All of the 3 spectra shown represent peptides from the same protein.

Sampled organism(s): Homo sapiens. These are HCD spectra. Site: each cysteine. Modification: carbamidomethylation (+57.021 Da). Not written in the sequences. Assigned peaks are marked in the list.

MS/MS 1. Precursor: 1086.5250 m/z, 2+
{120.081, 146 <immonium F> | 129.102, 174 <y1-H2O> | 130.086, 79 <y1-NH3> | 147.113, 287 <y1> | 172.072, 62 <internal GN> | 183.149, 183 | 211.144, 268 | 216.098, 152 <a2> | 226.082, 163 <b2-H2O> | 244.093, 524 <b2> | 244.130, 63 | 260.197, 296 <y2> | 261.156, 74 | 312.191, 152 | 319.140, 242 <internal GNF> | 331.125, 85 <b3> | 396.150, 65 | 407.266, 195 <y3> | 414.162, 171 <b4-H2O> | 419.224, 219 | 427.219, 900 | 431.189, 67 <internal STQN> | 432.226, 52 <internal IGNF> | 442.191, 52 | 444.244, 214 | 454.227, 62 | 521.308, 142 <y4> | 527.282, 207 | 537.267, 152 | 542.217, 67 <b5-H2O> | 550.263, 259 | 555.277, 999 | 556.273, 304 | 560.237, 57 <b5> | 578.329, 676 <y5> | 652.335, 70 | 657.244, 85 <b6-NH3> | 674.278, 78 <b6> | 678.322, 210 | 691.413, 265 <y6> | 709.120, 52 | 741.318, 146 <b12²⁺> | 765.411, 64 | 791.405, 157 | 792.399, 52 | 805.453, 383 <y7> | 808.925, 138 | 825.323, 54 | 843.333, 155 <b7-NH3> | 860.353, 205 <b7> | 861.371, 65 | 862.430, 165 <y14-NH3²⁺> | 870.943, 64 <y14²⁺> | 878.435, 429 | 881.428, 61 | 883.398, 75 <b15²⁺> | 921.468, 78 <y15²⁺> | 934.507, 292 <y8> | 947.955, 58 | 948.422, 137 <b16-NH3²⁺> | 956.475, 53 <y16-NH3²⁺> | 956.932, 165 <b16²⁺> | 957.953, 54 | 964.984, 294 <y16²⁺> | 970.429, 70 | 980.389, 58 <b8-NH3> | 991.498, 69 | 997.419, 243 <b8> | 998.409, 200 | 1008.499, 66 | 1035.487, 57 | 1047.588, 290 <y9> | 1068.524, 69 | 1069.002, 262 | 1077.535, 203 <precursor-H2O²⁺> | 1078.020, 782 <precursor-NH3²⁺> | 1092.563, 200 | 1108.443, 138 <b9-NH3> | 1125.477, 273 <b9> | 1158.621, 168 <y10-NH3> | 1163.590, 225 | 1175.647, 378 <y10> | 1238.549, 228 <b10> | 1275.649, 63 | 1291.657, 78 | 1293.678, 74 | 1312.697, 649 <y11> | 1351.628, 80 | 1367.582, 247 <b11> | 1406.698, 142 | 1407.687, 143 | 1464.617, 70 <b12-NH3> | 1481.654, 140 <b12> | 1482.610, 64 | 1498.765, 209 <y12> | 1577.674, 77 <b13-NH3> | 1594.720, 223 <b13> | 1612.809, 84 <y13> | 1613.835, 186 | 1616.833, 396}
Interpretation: NESTQNWHQLENIGNFIK [very high]

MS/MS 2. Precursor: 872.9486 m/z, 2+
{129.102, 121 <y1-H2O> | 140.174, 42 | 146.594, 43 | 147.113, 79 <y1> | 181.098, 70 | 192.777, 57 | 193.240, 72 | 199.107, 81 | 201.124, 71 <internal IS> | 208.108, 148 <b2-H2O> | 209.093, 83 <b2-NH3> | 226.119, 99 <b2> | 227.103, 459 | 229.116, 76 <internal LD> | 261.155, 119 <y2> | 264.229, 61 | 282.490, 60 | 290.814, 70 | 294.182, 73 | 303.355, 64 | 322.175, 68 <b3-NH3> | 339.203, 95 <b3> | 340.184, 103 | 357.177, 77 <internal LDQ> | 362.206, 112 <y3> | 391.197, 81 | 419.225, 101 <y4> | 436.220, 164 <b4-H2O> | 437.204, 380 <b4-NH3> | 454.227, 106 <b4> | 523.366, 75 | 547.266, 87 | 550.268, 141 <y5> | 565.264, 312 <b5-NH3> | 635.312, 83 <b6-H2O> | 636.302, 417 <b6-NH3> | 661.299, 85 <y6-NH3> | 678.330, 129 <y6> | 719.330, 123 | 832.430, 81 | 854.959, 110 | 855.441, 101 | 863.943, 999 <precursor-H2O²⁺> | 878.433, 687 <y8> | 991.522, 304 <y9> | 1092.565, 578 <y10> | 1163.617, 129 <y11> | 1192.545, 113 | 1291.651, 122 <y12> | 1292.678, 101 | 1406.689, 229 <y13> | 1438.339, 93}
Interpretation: QPLDQATISLQMGTNK [very high]

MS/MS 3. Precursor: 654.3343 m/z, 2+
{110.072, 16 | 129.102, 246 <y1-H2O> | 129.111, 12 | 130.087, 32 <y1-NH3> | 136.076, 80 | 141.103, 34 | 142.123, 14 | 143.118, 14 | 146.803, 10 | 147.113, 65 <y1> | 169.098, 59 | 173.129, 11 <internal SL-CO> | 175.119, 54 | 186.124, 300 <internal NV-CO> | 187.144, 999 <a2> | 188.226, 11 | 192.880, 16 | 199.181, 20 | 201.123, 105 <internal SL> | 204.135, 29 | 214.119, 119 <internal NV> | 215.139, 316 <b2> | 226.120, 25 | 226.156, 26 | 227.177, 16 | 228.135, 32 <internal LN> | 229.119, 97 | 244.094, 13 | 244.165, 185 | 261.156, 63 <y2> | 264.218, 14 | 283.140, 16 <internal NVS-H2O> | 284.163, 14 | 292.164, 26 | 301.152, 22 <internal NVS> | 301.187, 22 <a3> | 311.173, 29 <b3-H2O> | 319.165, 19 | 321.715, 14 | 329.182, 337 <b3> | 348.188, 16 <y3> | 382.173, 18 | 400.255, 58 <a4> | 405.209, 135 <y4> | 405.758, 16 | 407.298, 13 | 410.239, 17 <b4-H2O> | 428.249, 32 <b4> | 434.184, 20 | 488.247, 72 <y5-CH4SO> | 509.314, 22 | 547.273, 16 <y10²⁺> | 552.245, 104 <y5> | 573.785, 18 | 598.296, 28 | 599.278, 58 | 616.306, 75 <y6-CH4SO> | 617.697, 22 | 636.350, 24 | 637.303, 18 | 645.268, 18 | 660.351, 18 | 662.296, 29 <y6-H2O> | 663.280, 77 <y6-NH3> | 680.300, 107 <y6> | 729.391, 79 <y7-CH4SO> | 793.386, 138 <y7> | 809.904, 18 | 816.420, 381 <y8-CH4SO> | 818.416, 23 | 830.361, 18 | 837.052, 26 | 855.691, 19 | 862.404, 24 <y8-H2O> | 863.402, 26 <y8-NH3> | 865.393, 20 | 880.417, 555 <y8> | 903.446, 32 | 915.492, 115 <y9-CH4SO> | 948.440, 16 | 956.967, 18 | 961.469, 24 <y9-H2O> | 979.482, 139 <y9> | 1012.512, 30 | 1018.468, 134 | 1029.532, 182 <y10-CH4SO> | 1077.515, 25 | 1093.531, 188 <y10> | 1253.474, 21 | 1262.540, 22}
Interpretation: TLNVSLQM[Oxidation]GSNK [very high]

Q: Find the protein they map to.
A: Calponin-1 (CNN1, P51911).

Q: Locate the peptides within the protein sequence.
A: NESTQNWHQLENIGNFIK (76-93), QPLDQATISLQMGTNK (197-212), TLNVSLQMGSNK (240-251).

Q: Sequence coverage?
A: That is 46 of 297 residues, so 15%.